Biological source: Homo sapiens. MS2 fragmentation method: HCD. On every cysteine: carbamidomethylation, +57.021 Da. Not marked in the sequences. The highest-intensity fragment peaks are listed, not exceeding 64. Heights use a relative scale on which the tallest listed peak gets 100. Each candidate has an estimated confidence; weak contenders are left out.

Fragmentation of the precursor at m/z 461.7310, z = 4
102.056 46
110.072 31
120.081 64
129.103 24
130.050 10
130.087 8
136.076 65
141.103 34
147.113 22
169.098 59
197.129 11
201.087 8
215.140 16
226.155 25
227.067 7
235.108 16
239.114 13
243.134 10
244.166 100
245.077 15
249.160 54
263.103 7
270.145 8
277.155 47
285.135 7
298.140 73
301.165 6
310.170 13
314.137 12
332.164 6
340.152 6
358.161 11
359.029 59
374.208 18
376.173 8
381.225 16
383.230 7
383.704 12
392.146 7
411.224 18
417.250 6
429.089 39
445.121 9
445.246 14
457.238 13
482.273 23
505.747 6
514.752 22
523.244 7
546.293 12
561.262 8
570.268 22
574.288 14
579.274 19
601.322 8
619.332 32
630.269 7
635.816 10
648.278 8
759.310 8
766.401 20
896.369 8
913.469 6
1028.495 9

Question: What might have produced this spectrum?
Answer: IYPAELEDFFHTHPK (0.99)

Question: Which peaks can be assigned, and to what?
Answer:
m/z 102.056: Imm-E
m/z 110.072: Imm-H
m/z 120.081: Imm-F
m/z 129.103: y1-H2O
m/z 130.087: y1-NH3
m/z 136.076: Imm-Y
m/z 141.103: int PA-CO
m/z 147.113: y1
m/z 169.098: int PA
m/z 201.087: int AE
m/z 215.140: int EL-CO
m/z 226.155: y2-H2O
m/z 227.067: int ED-H2O
m/z 235.108: int DF-CO
m/z 239.114: int HT
m/z 243.134: int EL
m/z 244.166: y2
m/z 245.077: int ED
m/z 249.160: a2
m/z 263.103: int DF
m/z 277.155: b2
m/z 285.135: int FH
m/z 298.140: int PAE
m/z 301.165: y5-H2O(2+)
m/z 310.170: y5(2+)
m/z 340.152: int LED-H2O
m/z 358.161: int LED
m/z 374.208: b3
m/z 376.173: int HTH
m/z 381.225: y3
m/z 383.704: y6(2+)
m/z 392.146: int EDF
m/z 411.224: int PAEL
m/z 417.250: a4
m/z 445.246: b4
m/z 457.238: y7(2+)
m/z 482.273: y4
m/z 505.747: y8-H2O(2+)
m/z 514.752: y8(2+)
m/z 523.244: int FHTH
m/z 546.293: a5
m/z 570.268: y9-H2O(2+)
m/z 574.288: b5
m/z 579.274: y9(2+)
m/z 601.322: y5-H2O
m/z 619.332: y5
m/z 635.816: y10(2+)
m/z 766.401: y6
m/z 913.469: y7
m/z 1028.495: y8

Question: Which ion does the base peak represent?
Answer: m/z 244.166 is labelled y2, which refers to the last 2 residues (PK), charge 1+.

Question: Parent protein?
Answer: Medium-chain acyl-CoA ligase ACSF2, mitochondrial (ACSF2, Q96CM8), residues 520 to 534.